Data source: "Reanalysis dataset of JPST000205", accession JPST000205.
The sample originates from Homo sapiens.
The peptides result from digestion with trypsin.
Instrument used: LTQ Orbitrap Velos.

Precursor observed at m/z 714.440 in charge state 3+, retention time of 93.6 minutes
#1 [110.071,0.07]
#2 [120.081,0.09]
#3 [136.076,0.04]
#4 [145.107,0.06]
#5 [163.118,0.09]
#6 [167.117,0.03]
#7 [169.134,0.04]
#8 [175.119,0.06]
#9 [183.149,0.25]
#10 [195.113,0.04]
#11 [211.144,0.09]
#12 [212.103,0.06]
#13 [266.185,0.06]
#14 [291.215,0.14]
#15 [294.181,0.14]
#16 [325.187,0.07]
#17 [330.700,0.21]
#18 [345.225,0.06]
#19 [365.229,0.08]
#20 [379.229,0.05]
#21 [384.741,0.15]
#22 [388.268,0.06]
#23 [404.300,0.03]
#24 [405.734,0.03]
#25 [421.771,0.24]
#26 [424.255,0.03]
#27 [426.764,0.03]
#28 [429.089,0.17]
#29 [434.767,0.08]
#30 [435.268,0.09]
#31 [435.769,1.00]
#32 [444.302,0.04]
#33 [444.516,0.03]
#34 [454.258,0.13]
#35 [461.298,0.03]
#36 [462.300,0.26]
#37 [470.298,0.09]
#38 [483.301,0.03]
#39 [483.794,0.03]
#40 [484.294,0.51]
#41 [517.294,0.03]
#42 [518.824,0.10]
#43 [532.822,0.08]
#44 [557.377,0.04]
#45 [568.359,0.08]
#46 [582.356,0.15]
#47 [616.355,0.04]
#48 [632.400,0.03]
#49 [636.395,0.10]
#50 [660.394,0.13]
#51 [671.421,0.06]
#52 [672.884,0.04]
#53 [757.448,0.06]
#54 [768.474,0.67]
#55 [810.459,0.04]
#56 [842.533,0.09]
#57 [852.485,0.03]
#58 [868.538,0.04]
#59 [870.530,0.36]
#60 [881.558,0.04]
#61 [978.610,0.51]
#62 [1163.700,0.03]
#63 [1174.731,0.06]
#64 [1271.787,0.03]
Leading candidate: (+144.10)-ENK(+144.10)PLPPVPIPNLVGIR (confidence 0.99)
Modifications: an iTRAQ 4-plex tag on the N-terminus and an iTRAQ 4-plex tag on K3
Molecular formula: C94[13C]6H169N25[15N]2O24
Monoisotopic mass: 2140.2976 Da
Intensity explained: 69%
Backbone bonds with an ion: 12 of 16
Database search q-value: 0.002
Residues the ladder does not order: E1-K3, L13-V14, G15-I16
Fragment matches: 145.107 -> intact tag | 167.117 -> int PP-CO | 175.119 -> y(1) | 183.149 -> int PL-CO | 195.113 -> int PP | 211.144 -> int PL | 212.103 -> int PN | 294.181 -> int PPV | 325.187 -> int IPN | 330.700 -> b(3)²⁺ | 345.225 -> y(3) | 379.229 -> b(4)²⁺ | 384.741 -> y(7)²⁺ | 424.255 -> int PNLV | 426.764 -> b(5)-H2O²⁺ | 435.769 -> b(5)²⁺ | 484.294 -> b(6)²⁺ | 532.822 -> b(7)²⁺ | 557.377 -> y(5) | 582.356 -> b(8)²⁺ | 632.400 -> a(3) | 636.395 -> y(12)²⁺ | 660.394 -> b(3) | 671.421 -> y(6) | 757.448 -> b(4) | 768.474 -> y(7) | 842.533 -> a(5) | 870.530 -> b(5) | 881.558 -> y(8) | 978.610 -> y(9) | 1163.700 -> b(8) | 1174.731 -> y(11) | 1271.787 -> y(12)